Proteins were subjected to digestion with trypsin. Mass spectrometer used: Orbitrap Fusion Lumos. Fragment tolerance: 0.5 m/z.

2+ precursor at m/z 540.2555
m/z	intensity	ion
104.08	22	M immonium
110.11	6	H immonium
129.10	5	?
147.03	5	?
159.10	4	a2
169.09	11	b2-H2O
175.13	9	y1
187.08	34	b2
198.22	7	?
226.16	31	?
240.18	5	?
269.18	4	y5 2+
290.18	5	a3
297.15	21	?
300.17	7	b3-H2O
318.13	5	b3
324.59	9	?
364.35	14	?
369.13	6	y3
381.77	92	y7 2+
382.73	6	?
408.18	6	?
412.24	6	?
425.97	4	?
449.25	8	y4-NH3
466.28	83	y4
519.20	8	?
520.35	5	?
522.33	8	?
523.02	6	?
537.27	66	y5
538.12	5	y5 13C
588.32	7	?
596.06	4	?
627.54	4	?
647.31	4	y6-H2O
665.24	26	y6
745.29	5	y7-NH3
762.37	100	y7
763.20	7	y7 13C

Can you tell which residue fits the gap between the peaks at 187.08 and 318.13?
The gap amounts to 131.05; the matching residue is methionine (M) at residue mass 131.04.

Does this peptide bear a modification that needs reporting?
Negative.

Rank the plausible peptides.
{"EGMPQAPGHR": "very high"}

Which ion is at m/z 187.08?
Assignment for m/z 187.08: b2, i.e. the first 2 residues (EG), charge 1+.

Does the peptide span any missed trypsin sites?
No missed cleavages.

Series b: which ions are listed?
b2 and b3.